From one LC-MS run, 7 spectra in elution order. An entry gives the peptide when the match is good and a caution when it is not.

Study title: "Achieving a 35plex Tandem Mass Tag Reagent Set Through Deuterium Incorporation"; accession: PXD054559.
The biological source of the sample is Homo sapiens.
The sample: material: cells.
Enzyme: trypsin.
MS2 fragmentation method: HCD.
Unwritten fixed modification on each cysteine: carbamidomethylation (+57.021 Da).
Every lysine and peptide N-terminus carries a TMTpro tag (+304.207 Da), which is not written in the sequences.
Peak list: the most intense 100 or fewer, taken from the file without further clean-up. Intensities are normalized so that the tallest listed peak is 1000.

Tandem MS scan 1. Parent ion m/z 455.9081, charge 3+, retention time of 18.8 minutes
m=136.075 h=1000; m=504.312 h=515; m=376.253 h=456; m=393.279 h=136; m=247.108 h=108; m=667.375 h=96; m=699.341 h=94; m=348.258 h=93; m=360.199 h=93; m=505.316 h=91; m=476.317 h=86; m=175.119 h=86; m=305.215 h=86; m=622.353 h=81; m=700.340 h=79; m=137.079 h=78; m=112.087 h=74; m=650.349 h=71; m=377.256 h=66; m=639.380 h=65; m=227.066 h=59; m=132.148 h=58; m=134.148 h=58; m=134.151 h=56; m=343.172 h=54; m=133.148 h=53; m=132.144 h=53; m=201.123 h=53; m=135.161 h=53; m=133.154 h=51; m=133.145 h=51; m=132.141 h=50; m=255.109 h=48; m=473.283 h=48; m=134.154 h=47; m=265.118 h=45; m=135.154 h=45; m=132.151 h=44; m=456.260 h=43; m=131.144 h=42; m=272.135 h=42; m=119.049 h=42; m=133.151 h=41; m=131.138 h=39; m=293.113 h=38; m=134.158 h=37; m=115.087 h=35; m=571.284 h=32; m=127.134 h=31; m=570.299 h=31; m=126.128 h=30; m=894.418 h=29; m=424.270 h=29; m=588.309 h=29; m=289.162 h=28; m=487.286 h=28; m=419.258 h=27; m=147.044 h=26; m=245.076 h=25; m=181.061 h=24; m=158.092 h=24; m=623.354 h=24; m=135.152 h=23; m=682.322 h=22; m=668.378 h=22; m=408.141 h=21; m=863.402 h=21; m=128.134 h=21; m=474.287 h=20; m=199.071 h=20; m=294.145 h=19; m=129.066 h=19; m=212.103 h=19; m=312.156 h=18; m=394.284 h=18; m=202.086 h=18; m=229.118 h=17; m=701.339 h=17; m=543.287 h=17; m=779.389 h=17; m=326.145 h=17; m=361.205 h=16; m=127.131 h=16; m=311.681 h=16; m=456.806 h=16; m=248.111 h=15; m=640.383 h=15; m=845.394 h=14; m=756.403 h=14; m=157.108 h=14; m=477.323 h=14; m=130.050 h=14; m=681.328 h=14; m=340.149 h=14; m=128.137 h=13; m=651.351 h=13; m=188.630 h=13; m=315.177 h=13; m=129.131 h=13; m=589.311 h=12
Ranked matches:
#1 AQYE[Dehydrated]DIANR [probable, 85%]
#2 other [unlikely, 15%]
Peak assignments: 112.087: R-NH3 immonium, 126.128: tag reporter, 127.131: tag reporter, 127.134: tag reporter, 128.134: tag reporter, 128.137: tag reporter, 129.131: tag reporter, 131.138: tag reporter, 131.144: tag reporter, 132.141: tag reporter, 132.144: tag reporter, 132.148: tag reporter, 132.151: tag reporter, 133.145: tag reporter, 133.148: tag reporter, 133.151: tag reporter, 133.154: tag reporter, 134.148: tag reporter, 134.151: tag reporter, 134.154: tag reporter, 134.158: tag reporter, 135.152: tag reporter, 135.154: tag reporter, 135.161: tag reporter, 136.075: Y immonium, 137.079: Y immonium 13C, 157.108: y1-H2O, 158.092: y1-NH3, 175.119: y1, 199.071: int. E[Dehydrated]D-CO, 201.123: int. DI-CO, 227.066: int. E[Dehydrated]D, 229.118: int. DI, 272.135: y2-NH3, 289.162: y2, 305.215: intact tag, 340.149: int. E[Dehydrated]DI, 343.172: y3-NH3, 348.258: a1, 360.199: y3, 361.205: y3 13C, 376.253: b1, 377.256: b1 13C, 473.283: y4, 474.287: y4 13C, 476.317: a2, 477.323: a2 13C, 487.286: b2-NH3, 504.312: b2, 505.316: b2 13C, 570.299: y5-H2O, 571.284: y5-NH3, 588.309: y5, 589.311: y5 13C, 639.380: a3, 640.383: a3 13C, 650.349: b3-NH3, 651.351: b3-NH3 13C, 667.375: b3, 668.378: b3 13C, 681.328: y6-H2O, 699.341: y6, 700.340: y6 13C, 701.339: y6 13C2

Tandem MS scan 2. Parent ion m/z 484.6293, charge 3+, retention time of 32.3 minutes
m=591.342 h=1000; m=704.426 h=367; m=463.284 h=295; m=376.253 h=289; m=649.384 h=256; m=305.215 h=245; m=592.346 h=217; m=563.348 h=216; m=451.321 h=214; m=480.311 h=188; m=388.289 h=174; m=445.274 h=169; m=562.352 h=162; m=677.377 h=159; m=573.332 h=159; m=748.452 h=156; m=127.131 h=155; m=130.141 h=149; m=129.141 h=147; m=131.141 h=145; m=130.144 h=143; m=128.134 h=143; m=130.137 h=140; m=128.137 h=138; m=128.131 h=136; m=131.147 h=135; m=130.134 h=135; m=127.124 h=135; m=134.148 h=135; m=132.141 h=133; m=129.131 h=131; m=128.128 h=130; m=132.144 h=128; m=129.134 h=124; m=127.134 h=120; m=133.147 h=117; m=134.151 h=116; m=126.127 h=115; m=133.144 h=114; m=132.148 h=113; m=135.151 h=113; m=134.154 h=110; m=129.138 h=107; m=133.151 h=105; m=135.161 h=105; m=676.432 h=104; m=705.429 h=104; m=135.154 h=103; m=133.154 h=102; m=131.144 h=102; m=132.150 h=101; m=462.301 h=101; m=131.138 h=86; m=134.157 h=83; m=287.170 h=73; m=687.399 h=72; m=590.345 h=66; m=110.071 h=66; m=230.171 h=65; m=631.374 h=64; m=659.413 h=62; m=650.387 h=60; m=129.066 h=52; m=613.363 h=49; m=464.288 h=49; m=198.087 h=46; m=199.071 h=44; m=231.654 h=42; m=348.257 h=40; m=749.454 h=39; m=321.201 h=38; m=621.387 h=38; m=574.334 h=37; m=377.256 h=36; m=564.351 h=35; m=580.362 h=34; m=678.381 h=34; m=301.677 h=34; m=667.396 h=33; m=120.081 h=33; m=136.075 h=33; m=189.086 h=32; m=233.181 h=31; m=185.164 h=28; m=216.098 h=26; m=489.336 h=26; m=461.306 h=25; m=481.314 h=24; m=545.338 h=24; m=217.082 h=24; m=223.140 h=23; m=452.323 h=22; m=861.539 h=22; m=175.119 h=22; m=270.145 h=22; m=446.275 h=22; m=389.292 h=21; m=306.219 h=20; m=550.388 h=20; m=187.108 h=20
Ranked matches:
#1 ASQLVS[Dehydrated]EK [possible, 55%]
#2 ASQLVSE[Dehydrated]K [unlikely, 30%]
The peaks do not settle the modification site.
Peak assignments for the leading candidate: 126.127: tag reporter, 127.124: tag reporter, 127.131: tag reporter, 127.134: tag reporter, 128.128: tag reporter, 128.131: tag reporter, 128.134: tag reporter, 128.137: tag reporter, 129.131: tag reporter, 129.134: tag reporter, 129.138: tag reporter, 129.141: tag reporter, 130.134: tag reporter, 130.137: tag reporter, 130.141: tag reporter, 130.144: tag reporter, 131.138: tag reporter, 131.141: tag reporter, 131.144: tag reporter, 131.147: tag reporter, 132.141: tag reporter, 132.144: tag reporter, 132.148: tag reporter, 132.150: tag reporter, 133.144: tag reporter, 133.147: tag reporter, 133.151: tag reporter, 133.154: tag reporter, 134.148: tag reporter, 134.151: tag reporter, 134.154: tag reporter, 134.157: tag reporter, 135.151: tag reporter, 135.154: tag reporter, 135.161: tag reporter, 198.087: int. SQ-H2O, 199.071: int. S[Dehydrated]E, 216.098: int. SQ, 305.215: intact tag, 306.219: intact tag 13C, 348.257: a1, 376.253: b1, 377.256: b1 13C, 445.274: b2-H2O, 446.275: b2-H2O 13C, 451.321: y1, 452.323: y1 13C, 463.284: b2, 464.288: b2 13C, 562.352: y2-H2O, 563.348: a3, 564.351: a3 13C, 573.332: b3-H2O, 574.334: b3-H2O 13C, 580.362: y2, 591.342: b3, 592.346: b3 13C, 631.374: y3-H2O, 649.384: y3, 650.387: y3 13C, 676.432: a4, 687.399: b4-NH3, 704.426: b4, 705.429: b4 13C, 748.452: y4, 749.454: y4 13C, 861.539: y5

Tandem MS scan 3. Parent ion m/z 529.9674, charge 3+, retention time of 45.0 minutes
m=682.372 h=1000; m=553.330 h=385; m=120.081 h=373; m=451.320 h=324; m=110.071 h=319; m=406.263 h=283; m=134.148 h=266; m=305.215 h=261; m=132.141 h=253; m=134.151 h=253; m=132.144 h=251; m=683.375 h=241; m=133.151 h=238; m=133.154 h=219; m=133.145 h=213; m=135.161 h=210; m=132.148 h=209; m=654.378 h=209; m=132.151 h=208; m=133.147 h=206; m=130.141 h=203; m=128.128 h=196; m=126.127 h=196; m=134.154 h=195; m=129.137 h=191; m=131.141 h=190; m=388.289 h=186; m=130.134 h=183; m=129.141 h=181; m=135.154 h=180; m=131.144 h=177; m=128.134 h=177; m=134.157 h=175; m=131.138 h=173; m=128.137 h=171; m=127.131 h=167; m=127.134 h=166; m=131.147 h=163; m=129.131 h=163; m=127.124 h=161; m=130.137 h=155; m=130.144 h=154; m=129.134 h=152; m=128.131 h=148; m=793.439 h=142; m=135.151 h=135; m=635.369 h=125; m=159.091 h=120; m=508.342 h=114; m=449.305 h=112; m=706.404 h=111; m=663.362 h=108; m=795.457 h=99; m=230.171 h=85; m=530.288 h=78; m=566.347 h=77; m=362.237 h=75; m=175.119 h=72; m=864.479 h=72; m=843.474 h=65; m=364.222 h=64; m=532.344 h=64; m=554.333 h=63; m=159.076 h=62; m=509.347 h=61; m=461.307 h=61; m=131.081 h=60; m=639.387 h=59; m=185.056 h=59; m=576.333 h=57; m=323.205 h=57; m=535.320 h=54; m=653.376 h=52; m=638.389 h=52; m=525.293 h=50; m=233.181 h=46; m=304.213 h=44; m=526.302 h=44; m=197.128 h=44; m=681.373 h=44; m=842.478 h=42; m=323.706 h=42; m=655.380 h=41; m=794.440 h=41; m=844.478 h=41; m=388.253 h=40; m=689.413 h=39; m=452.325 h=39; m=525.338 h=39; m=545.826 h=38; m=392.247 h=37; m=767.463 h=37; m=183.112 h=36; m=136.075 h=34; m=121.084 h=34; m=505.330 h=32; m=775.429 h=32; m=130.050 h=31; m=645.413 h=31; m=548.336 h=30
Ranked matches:
#1 TFEISAS[Dehydrated]DK [likely, 80%]
#2 other [unlikely, 20%]
Peak assignments: 120.081: F immonium, 121.084: F immonium 13C, 126.127: tag reporter, 127.124: tag reporter, 127.131: tag reporter, 127.134: tag reporter, 128.128: tag reporter, 128.131: tag reporter, 128.134: tag reporter, 128.137: tag reporter, 129.131: tag reporter, 129.134: tag reporter, 129.137: tag reporter, 129.141: tag reporter, 130.134: tag reporter, 130.137: tag reporter, 130.141: tag reporter, 130.144: tag reporter, 131.081: int. SA-CO, 131.138: tag reporter, 131.141: tag reporter, 131.144: tag reporter, 131.147: tag reporter, 132.141: tag reporter, 132.144: tag reporter, 132.148: tag reporter, 132.151: tag reporter, 133.145: tag reporter, 133.147: tag reporter, 133.151: tag reporter, 133.154: tag reporter, 134.148: tag reporter, 134.151: tag reporter, 134.154: tag reporter, 134.157: tag reporter, 135.151: tag reporter, 135.154: tag reporter, 135.161: tag reporter, 159.076: int. SA, 185.056: int. S[Dehydrated]D, 305.215: intact tag, 406.263: b1, 451.320: y1, 452.325: y1 13C, 525.338: a2, 535.320: b2-H2O, 548.336: y2-H2O, 553.330: b2, 554.333: b2 13C, 566.347: y2, 635.369: y3, 654.378: a3, 655.380: a3 13C, 682.372: b3, 683.375: b3 13C, 706.404: y4, 767.463: a4, 775.429: y5-H2O, 793.439: y5, 794.440: y5 13C, 795.457: b4, 864.479: b5-H2O

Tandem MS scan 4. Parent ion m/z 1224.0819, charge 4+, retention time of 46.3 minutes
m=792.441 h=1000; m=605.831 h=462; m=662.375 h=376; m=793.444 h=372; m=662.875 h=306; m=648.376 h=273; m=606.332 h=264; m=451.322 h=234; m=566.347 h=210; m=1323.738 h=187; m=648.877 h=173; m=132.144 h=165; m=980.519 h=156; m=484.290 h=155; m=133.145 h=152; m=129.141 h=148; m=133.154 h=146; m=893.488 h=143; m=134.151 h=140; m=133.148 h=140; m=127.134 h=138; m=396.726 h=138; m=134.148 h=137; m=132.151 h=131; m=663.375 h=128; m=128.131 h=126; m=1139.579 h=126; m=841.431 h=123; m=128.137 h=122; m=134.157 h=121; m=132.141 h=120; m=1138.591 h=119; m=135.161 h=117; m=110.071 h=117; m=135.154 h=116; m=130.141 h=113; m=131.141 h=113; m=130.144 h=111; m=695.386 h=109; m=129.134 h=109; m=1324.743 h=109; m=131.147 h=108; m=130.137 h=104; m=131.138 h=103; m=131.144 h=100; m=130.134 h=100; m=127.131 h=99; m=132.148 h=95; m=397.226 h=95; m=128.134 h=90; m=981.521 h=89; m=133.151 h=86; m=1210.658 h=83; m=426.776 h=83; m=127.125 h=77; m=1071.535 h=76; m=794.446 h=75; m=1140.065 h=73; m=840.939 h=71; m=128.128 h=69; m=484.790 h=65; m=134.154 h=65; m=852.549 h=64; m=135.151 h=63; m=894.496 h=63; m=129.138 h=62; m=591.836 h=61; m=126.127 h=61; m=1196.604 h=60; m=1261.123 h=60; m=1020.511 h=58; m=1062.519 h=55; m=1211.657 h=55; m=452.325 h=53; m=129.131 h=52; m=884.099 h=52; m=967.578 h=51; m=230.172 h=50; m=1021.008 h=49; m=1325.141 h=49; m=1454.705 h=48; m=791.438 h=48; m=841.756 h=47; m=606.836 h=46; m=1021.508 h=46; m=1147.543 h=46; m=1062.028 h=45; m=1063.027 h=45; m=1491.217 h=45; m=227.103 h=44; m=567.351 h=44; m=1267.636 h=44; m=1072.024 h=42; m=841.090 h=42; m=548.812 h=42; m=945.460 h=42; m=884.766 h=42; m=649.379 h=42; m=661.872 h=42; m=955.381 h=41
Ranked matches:
#1 KDDENIPMETEETHLEETTESQQN[Deamidated]GEEGTSTPEDK as its M+2 isotope [likely, 75%]
#2 KDDENIPMETEETHLEETTESQQNGEEGTSTPEDK as its M+3 isotope [unlikely, 5%]
#3 other [unlikely, 20%]
The extra dalton could be deamidation or an isotope peak.
Peak assignments for the leading candidate: 110.071: H immonium, 126.127: tag reporter, 127.125: tag reporter, 127.131: tag reporter, 127.134: tag reporter, 128.128: tag reporter, 128.131: tag reporter, 128.134: tag reporter, 128.137: tag reporter, 129.131: tag reporter, 129.134: tag reporter, 129.138: tag reporter, 129.141: tag reporter, 130.134: tag reporter, 130.137: tag reporter, 130.141: tag reporter, 130.144: tag reporter, 131.138: tag reporter, 131.141: tag reporter, 131.144: tag reporter, 131.147: tag reporter, 132.141: tag reporter, 132.144: tag reporter, 132.148: tag reporter, 132.151: tag reporter, 133.145: tag reporter, 133.148: tag reporter, 133.151: tag reporter, 133.154: tag reporter, 134.148: tag reporter, 134.151: tag reporter, 134.154: tag reporter, 134.157: tag reporter, 135.151: tag reporter, 135.154: tag reporter, 135.161: tag reporter, 227.103: int. PE, 396.726: y4++, 397.226: y4++ 13C, 426.776: b2++, 451.322: y1, 452.325: y1 13C, 484.290: b3++, 484.790: b3++ 13C, 548.812: b4++, 566.347: y2, 567.351: y2 13C, 605.831: b5++, 606.332: b5++ 13C, 606.836: b5++ 13C2, 662.375: b6++, 662.875: b6++ 13C, 663.375: b6++ 13C2, 695.386: y3, 792.441: y4, 793.444: y4 13C, 794.446: y4 13C2, 840.939: b9++, 852.549: b2, 893.488: y5, 894.496: y5 13C, 967.578: b3, 980.519: y6, 981.521: y6 13C, 1020.511: b12++, 1021.008: b12++ 13C, 1021.508: b12++ 13C2, 1062.028: b13-H2O++, 1138.591: y8, 1139.579: b14++, 1210.658: b5, 1211.657: b5 13C, 1267.636: y9, 1323.738: b6, 1324.743: b6 13C, 1325.141: b17++

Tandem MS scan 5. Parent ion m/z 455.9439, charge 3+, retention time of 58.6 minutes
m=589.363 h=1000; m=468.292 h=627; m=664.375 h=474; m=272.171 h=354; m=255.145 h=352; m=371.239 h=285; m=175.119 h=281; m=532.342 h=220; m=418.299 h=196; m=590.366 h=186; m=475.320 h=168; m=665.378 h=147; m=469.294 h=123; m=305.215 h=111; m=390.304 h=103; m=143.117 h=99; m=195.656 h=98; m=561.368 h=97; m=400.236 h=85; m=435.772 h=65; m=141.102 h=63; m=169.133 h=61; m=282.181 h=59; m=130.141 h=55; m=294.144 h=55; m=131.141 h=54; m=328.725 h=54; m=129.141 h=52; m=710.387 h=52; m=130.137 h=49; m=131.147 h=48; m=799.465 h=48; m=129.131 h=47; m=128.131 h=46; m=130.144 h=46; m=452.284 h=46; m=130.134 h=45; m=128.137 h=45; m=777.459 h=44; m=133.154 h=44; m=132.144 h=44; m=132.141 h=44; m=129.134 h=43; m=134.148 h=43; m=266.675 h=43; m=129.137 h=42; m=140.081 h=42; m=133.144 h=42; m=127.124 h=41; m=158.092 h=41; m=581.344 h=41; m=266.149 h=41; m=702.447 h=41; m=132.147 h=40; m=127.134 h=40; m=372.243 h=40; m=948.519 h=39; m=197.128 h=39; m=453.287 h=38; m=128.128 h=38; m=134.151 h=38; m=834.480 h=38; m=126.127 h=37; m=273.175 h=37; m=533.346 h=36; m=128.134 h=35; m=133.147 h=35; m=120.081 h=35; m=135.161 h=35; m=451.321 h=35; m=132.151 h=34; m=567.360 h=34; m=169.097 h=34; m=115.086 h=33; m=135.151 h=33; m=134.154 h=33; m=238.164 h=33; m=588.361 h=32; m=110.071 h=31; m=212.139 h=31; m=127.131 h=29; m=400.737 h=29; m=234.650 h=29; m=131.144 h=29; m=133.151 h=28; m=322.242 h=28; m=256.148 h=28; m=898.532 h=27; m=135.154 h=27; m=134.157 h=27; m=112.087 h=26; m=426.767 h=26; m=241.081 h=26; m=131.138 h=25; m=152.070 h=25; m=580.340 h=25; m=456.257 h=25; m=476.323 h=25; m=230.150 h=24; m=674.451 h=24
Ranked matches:
#1 IGGGID[Dehydrated]VPVPR [probable, 90%]
Peak assignments: 112.087: R-NH3 immonium, 126.127: tag reporter, 127.124: tag reporter, 127.131: tag reporter, 127.134: tag reporter, 128.128: tag reporter, 128.131: tag reporter, 128.134: tag reporter, 128.137: tag reporter, 129.131: tag reporter, 129.134: tag reporter, 129.137: tag reporter, 129.141: tag reporter, 130.134: tag reporter, 130.137: tag reporter, 130.141: tag reporter, 130.144: tag reporter, 131.138: tag reporter, 131.141: tag reporter, 131.144: tag reporter, 131.147: tag reporter, 132.141: tag reporter, 132.144: tag reporter, 132.147: tag reporter, 132.151: tag reporter, 133.144: tag reporter, 133.147: tag reporter, 133.151: tag reporter, 133.154: tag reporter, 134.148: tag reporter, 134.151: tag reporter, 134.154: tag reporter, 134.157: tag reporter, 135.151: tag reporter, 135.154: tag reporter, 135.161: tag reporter, 158.092: y1-NH3, 169.133: int. VP-CO, 175.119: y1, 197.128: int. VP, 234.650: y4++, 255.145: y2-NH3, 256.148: y2-NH3 13C, 272.171: y2, 273.175: y2 13C, 294.144: int. D[Dehydrated]VP, 305.215: intact tag, 371.239: y3, 372.243: y3 13C, 390.304: a1, 418.299: b1, 468.292: y4, 469.294: y4 13C, 475.320: b2, 476.323: b2 13C, 532.342: b3, 533.346: b3 13C, 561.368: a4, 567.360: y5, 589.363: b4, 590.366: b4 13C, 664.375: y6, 665.378: y6 13C, 674.451: a5, 702.447: b5, 777.459: y7, 799.465: b6, 834.480: y8, 898.532: b7, 948.519: y10

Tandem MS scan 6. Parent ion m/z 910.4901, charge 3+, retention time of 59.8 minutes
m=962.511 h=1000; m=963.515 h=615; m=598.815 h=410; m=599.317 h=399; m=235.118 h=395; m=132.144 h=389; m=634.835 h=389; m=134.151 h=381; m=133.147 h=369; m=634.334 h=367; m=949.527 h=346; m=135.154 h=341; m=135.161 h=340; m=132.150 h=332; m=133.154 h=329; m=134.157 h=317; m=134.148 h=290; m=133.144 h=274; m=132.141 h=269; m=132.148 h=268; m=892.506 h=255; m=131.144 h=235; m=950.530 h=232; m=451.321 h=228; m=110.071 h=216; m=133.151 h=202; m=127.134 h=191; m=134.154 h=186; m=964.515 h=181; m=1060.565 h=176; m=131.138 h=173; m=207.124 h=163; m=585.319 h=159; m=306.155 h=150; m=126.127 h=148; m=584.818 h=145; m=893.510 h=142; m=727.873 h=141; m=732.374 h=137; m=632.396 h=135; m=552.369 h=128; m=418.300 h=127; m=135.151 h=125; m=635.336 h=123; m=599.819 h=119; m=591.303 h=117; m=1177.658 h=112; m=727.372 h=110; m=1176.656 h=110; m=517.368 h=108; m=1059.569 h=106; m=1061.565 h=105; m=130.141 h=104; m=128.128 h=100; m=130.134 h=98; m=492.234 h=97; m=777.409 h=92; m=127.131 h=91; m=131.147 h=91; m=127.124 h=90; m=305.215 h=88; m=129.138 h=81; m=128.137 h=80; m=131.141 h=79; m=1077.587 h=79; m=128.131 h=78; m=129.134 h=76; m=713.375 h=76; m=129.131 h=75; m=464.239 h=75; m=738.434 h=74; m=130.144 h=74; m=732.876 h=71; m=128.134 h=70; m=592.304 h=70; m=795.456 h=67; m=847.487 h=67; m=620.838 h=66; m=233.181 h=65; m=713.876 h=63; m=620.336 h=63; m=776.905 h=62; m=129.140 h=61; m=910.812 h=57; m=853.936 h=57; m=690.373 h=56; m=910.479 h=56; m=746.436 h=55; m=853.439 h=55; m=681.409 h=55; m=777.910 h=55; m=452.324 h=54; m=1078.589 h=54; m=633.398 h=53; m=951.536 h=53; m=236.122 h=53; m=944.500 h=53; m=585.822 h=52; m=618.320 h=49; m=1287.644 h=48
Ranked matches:
#1 LVDNTDPHAWVVQGPGGETK as its M+1 isotope [confident, 99%]
Peak assignments: 110.071: H immonium, 126.127: tag reporter, 127.124: tag reporter, 127.131: tag reporter, 127.134: tag reporter, 128.128: tag reporter, 128.131: tag reporter, 128.134: tag reporter, 128.137: tag reporter, 129.131: tag reporter, 129.134: tag reporter, 129.138: tag reporter, 129.140: tag reporter, 130.134: tag reporter, 130.141: tag reporter, 130.144: tag reporter, 131.138: tag reporter, 131.141: tag reporter, 131.144: tag reporter, 131.147: tag reporter, 132.141: tag reporter, 132.144: tag reporter, 132.148: tag reporter, 132.150: tag reporter, 133.144: tag reporter, 133.147: tag reporter, 133.151: tag reporter, 133.154: tag reporter, 134.148: tag reporter, 134.151: tag reporter, 134.154: tag reporter, 134.157: tag reporter, 135.151: tag reporter, 135.154: tag reporter, 135.161: tag reporter, 207.124: int. PH-CO, 235.118: int. PH, 236.122: int. PH 13C, 305.215: intact tag, 306.155: int. PHA, 418.300: b1, 451.321: y1, 452.324: y1 13C, 492.234: int. PHAW, 517.368: b2, 552.369: y2, 591.303: int. PHAWV, 592.304: int. PHAWV 13C, 598.815: b8++, 599.317: b8++ 13C, 599.819: b8++ 13C2, 632.396: b3, 633.398: b3 13C, 634.334: b9++, 634.835: b9++ 13C, 635.336: b9++ 13C2, 681.409: y3, 690.373: int. PHAWVV, 727.372: b10++, 727.873: b10++ 13C, 738.434: y4, 746.436: b4, 776.905: b11++, 777.409: b11++ 13C, 777.910: b11++ 13C2, 795.456: y5, 847.487: b5, 892.506: y6, 893.510: y6 13C, 944.500: b6-H2O, 949.527: y7, 950.530: y7 13C, 951.536: y7 13C2, 962.511: b6, 963.515: b6 13C, 964.515: b6 13C2, 1059.569: b7, 1060.565: y8-NH3, 1061.565: y8-NH3 13C, 1077.587: y8, 1078.589: y8 13C, 1176.656: y9, 1177.658: y9 13C

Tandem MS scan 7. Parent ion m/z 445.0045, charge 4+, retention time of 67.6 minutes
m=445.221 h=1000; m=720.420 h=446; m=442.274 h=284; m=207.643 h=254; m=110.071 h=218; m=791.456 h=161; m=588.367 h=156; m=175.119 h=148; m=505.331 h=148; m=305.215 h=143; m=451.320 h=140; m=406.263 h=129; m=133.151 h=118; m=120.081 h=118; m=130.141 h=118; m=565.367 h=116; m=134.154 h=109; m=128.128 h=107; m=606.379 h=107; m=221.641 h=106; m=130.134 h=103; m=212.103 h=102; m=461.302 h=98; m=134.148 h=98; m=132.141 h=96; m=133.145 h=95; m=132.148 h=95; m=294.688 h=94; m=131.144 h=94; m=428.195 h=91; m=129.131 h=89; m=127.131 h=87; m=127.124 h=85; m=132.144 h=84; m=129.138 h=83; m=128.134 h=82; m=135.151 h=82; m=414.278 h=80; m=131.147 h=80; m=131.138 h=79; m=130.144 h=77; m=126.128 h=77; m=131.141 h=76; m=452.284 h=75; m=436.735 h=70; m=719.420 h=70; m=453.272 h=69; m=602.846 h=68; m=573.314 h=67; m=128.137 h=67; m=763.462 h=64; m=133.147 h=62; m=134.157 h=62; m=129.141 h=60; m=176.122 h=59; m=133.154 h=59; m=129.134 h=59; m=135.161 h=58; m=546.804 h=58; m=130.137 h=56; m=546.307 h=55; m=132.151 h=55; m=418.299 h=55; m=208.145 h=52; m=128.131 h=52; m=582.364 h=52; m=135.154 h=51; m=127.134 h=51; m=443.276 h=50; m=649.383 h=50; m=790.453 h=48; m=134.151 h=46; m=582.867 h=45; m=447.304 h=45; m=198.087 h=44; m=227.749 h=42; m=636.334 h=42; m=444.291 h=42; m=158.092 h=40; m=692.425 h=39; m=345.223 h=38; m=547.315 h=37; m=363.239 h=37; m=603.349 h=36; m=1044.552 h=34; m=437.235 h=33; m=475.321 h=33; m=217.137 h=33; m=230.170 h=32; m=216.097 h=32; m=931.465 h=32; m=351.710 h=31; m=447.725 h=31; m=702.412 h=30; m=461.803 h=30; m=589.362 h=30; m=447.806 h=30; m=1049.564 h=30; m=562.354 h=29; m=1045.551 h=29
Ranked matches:
#1 HMLADVFSVK with a sodium ion in place of a proton (+21.982 Da) (unlocalised) [probable, 90%]
Peak assignments: 110.071: H immonium, 120.081: F immonium, 126.128: tag reporter, 127.124: tag reporter, 127.131: tag reporter, 127.134: tag reporter, 128.128: tag reporter, 128.131: tag reporter, 128.134: tag reporter, 128.137: tag reporter, 129.131: tag reporter, 129.134: tag reporter, 129.138: tag reporter, 129.141: tag reporter, 130.134: tag reporter, 130.137: tag reporter, 130.141: tag reporter, 130.144: tag reporter, 131.138: tag reporter, 131.141: tag reporter, 131.144: tag reporter, 131.147: tag reporter, 132.141: tag reporter, 132.144: tag reporter, 132.148: tag reporter, 132.151: tag reporter, 133.145: tag reporter, 133.147: tag reporter, 133.151: tag reporter, 133.154: tag reporter, 134.148: tag reporter, 134.151: tag reporter, 134.154: tag reporter, 134.157: tag reporter, 135.151: tag reporter, 135.154: tag reporter, 135.161: tag reporter, 221.641: b1++, 305.215: intact tag, 414.278: a1, 442.274: b1, 443.276: b1 13C, 447.725: b5++, 451.320: y1, 546.307: y7++, 546.804: y7++ 13C, 573.314: b2, 602.846: y8++, 603.349: y8++ 13C